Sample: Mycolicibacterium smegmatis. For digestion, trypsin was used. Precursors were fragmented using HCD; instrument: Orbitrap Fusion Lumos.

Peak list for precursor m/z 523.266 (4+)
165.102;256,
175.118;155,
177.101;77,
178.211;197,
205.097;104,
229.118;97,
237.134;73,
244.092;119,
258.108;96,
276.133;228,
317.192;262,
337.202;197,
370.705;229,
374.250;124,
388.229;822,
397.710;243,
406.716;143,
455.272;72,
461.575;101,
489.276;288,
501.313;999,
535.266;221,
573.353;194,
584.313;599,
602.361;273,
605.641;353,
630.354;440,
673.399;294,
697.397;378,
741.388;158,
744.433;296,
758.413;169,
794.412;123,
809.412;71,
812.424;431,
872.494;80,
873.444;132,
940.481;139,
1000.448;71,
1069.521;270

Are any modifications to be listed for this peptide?
No, nothing to report.

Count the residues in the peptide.
Length: 20 residues.

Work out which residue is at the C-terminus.
Arginine, i.e. R.

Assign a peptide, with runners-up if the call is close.
FQGFEVHTASNGAAALDKAR (prob. 0.99)

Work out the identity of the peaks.
  605.641 y18+++
  744.433 y7+
  673.399 y6+
  489.276 y4+
  602.361 y5+
  276.133 b2+
  337.202 y6++
  741.388 y15++
  175.118 y1+
  374.250 y3+
  461.575 y14+++
  872.494 y9+
  1000.448 b9-NH3+
Apparently also in the isolation window: QRVAELDQELAAAR [z=3] - y3+ 317.192, y4+ 388.229, b4+ 455.272, y5+ 501.313, b5+ 584.313, y6+ 630.354, b6+ 697.397, y7+ 758.413, b7+ 812.424, y8+ 873.444, b8+ 940.481, b9+ 1069.521